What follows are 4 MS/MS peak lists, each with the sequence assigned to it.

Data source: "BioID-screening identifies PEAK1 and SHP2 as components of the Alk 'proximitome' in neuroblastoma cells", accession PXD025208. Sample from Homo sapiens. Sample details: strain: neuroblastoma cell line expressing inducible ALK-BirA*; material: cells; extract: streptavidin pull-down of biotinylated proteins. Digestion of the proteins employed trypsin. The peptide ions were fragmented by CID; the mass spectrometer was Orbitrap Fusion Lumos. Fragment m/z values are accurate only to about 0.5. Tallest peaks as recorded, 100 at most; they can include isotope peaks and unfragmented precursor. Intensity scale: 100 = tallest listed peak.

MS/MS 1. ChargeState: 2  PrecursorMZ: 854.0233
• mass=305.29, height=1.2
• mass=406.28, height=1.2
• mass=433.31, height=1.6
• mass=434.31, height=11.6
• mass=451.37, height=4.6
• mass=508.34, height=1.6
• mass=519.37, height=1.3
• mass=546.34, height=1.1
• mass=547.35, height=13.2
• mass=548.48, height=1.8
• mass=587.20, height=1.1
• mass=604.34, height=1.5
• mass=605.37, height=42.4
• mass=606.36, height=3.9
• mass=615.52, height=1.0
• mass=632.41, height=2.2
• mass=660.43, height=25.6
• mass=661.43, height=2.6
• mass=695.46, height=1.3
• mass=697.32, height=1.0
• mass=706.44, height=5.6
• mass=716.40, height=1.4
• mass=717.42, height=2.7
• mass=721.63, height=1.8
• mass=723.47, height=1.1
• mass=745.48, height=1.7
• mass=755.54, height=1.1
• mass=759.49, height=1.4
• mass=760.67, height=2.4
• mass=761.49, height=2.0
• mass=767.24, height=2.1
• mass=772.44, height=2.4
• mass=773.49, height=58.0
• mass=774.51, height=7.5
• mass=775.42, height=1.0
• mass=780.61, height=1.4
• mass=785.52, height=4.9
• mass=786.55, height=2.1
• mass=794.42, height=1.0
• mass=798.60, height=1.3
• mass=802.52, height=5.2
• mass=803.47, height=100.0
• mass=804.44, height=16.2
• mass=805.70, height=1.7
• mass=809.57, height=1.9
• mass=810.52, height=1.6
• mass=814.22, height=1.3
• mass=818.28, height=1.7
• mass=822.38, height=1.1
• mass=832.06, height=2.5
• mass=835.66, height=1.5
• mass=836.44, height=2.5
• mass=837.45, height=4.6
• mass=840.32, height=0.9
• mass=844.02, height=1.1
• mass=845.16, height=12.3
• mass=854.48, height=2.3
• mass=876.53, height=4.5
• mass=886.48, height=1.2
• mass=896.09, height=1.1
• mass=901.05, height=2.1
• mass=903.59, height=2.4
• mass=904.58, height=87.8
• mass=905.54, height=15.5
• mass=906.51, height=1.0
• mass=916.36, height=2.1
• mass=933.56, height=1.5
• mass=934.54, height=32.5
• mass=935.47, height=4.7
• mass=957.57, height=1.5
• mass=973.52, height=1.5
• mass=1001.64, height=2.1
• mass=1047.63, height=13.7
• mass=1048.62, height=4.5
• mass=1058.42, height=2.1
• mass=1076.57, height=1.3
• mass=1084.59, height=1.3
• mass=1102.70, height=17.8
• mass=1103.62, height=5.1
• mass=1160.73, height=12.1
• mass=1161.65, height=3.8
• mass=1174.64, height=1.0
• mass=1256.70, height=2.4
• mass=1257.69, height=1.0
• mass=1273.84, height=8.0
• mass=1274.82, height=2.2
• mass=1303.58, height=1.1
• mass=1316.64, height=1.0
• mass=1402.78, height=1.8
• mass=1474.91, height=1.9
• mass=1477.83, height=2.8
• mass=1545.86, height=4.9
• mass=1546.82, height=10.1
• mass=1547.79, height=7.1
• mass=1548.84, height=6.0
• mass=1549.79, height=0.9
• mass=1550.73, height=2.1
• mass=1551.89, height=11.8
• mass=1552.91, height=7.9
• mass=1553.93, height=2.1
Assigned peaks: y5 at 803.47 | b5 at 904.58 | b4 at 773.49 | y3 at 605.37 | y6 at 934.54 | b3 at 660.43 | b7 at 1102.70 | y5 iso1 at 804.44 | b5 iso1 at 905.54 | y7 at 1047.63 | b2 at 547.35 | precursor-18^2 at 845.16 | y8 at 1160.73 | b1 at 434.31 | y9 at 1273.84 | b4 iso1 at 774.51 | y4 at 706.44 | b7 iso1 at 1103.62 | y5-18 at 785.52 | y6 iso1 at 935.47 | y1 at 451.37 | a5 at 876.53 | y7 iso1 at 1048.62 | y3 iso1 at 606.36 | y8 iso1 at 1161.65 | b3 iso1 at 661.43 | b9 at 1256.70 | y9 iso1 at 1274.82 | a3 at 632.41 | b6 at 1001.64 | b2 iso1 at 548.48 | b9 iso1 at 1257.69
Peptide call: (tmtpro)-EILLMPTPGK(tmtpro) (prob. 0.99)

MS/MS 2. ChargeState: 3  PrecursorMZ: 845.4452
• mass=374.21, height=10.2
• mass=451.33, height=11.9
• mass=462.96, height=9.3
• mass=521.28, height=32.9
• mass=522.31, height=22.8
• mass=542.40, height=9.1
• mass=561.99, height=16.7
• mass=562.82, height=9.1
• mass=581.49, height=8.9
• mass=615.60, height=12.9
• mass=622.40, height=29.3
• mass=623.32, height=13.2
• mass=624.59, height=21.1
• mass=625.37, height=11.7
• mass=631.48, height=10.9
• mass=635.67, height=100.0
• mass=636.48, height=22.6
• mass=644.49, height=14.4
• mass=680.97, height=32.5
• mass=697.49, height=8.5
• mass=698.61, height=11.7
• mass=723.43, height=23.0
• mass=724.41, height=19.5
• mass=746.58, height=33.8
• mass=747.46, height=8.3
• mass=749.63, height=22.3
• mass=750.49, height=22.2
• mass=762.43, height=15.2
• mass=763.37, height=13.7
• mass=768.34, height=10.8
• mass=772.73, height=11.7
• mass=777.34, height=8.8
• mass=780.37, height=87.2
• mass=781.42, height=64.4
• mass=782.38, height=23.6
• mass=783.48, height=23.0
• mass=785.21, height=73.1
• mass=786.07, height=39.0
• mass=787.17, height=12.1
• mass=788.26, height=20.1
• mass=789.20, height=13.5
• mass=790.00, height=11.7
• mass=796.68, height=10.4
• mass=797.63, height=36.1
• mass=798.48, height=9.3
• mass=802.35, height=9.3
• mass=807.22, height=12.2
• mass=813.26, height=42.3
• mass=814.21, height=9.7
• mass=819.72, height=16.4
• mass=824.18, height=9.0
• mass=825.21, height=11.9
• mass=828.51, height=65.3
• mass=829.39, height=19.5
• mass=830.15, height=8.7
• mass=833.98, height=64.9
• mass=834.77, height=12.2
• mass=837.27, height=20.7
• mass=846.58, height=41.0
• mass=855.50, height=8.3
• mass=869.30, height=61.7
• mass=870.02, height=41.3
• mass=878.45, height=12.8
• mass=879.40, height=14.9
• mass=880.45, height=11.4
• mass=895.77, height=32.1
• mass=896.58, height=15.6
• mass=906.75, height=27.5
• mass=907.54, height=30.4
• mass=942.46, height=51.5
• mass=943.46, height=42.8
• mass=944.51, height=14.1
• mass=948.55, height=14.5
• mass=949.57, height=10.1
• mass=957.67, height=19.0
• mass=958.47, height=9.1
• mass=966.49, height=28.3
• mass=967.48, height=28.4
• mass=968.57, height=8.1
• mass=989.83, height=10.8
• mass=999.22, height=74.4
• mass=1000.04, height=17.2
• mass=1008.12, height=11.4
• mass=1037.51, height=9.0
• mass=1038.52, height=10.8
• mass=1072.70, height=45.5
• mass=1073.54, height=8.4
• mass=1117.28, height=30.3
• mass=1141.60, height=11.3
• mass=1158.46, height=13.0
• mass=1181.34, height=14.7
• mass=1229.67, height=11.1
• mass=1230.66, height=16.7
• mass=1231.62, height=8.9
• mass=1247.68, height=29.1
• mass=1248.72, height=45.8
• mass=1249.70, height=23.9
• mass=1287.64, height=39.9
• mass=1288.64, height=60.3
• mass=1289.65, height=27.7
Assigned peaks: y7 at 780.37 | b12^2 at 785.21 | b13^2 at 828.51 | b6 at 942.46 | b9 at 1287.64 | y4 at 521.28 | y5 at 622.40 | y12 at 1247.68 | y9 at 966.49 | b15^2 at 906.75 | y6 at 723.43 | b11^2 at 749.63 | y12^2 at 624.59 | y8 at 879.40 | y5 iso1 at 623.32 | b4 at 768.34 | y3 at 374.21 | y10 at 1037.51 | b5 at 855.50
Peptide call: (tmtpro)-SFTQSSPTFPLASVGTTFAQR (prob. 0.99)

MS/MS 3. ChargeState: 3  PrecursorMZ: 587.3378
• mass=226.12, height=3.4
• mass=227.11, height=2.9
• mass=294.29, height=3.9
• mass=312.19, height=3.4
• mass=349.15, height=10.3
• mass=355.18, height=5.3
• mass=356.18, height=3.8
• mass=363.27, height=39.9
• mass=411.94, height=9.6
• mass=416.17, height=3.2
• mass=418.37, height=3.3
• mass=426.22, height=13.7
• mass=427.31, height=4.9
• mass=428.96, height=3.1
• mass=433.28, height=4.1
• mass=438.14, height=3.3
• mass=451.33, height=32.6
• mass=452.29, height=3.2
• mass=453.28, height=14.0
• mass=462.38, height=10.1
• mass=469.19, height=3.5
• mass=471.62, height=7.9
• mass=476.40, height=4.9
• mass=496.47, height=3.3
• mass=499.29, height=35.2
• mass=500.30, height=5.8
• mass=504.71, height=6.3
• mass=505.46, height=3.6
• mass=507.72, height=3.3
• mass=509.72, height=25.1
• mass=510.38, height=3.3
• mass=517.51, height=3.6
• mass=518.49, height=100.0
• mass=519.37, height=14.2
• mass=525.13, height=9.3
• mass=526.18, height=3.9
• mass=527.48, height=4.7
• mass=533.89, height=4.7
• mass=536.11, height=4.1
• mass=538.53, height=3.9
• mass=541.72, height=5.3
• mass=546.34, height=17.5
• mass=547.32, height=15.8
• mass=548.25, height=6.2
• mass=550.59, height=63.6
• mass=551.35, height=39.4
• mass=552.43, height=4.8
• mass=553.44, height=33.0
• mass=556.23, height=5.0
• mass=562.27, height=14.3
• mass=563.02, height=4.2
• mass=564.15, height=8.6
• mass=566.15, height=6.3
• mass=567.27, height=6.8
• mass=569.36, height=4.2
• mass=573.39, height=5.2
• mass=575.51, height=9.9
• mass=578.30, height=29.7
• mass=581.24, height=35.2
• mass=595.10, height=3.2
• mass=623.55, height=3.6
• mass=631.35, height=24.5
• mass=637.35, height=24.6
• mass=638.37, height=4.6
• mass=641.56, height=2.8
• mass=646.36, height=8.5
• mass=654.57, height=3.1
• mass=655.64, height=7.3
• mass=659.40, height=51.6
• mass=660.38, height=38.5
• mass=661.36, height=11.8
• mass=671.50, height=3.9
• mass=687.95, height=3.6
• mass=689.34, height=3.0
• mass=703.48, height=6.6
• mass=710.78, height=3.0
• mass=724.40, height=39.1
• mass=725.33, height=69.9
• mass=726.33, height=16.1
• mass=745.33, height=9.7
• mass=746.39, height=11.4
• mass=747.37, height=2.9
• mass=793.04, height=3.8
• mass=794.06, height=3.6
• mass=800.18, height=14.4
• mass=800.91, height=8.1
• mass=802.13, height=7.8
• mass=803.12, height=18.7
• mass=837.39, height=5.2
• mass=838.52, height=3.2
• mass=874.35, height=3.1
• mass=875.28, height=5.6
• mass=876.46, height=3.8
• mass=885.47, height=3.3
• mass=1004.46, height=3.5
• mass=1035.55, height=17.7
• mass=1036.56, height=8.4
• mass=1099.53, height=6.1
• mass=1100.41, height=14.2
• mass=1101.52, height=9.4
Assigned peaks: y6^2 at 518.49 | b4 at 725.33 | b4^2 at 363.27 | y3 at 724.40 | b2 at 499.29 | precursor-18^3 at 581.24 | b8-18^2 at 553.44 | y1 at 451.33 | b3-18 at 578.30 | y2 at 637.35 | y8^2 at 631.35 | y6 at 1035.55 | b4 iso1 at 726.33 | b8^2 at 562.27 | b6-18^2 at 453.28 | b6^2 at 462.38 | b5^2 at 411.94 | b9-18^2 at 646.36 | b2 iso1 at 500.30 | y4 at 837.39 | y2 iso1 at 638.37 | y1-18 at 433.28 | y1 iso1 at 452.29 | y4 iso1 at 838.52
Peptide call: (tmtpro)-GHPEPTISWK(tmtpro) (prob. 0.99)

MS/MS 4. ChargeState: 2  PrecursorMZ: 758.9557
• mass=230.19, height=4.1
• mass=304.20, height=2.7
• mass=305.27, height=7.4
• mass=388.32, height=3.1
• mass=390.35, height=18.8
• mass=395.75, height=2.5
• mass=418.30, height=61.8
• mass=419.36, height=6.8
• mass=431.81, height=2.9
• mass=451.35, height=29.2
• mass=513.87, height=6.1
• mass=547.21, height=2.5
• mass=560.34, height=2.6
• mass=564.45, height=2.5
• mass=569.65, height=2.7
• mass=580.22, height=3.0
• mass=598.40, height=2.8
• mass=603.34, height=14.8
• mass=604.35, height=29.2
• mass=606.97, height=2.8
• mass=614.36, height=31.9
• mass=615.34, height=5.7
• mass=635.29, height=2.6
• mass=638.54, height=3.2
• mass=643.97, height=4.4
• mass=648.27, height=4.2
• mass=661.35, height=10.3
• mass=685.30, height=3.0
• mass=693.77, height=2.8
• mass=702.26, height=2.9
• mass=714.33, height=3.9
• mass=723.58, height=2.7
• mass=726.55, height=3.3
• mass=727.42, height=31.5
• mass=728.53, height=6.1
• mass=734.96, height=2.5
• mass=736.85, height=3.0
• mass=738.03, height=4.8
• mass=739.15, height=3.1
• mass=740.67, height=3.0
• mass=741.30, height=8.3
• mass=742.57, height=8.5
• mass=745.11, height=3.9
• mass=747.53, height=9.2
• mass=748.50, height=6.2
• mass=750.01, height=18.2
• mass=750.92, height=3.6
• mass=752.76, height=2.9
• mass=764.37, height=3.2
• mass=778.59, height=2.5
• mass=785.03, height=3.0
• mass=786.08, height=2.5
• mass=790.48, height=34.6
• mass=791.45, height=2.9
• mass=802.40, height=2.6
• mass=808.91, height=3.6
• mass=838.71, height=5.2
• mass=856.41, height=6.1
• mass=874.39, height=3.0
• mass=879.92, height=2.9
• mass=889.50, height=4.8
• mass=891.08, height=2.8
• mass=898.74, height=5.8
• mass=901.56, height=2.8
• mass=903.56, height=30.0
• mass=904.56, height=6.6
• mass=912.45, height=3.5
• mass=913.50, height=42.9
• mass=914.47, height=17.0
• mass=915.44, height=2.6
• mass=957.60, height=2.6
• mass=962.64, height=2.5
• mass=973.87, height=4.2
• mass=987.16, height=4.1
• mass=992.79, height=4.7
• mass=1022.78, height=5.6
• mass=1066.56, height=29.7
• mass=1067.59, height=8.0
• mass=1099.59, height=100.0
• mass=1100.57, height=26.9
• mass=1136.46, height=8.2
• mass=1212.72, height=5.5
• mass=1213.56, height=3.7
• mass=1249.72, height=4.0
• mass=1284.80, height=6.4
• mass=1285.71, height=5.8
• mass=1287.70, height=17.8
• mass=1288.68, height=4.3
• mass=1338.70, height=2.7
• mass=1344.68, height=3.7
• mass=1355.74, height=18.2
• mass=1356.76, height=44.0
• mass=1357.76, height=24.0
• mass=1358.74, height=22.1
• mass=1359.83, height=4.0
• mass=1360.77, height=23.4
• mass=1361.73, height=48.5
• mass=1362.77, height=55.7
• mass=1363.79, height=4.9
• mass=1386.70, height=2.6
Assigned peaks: y6 at 1099.59 | b1 at 418.30 | y5 at 913.50 | b4 at 790.48 | y2 at 614.36 | y3 at 727.42 | b5 at 903.56 | b6 at 1066.56 | y1 at 451.35 | b2 at 604.35 | y6 iso1 at 1100.57 | a1 at 390.35 | precursor-18^2 at 750.01 | y5 iso1 at 914.47 | b3 at 661.35 | b6 iso1 at 1067.59 | b1 iso1 at 419.36 | b5 iso1 at 904.56 | y3 iso1 at 728.53 | y4 at 856.41 | y2 iso1 at 615.34 | b4 iso1 at 791.45
Peptide call: (tmtpro)-IWGELYK(tmtpro) (prob. 0.99)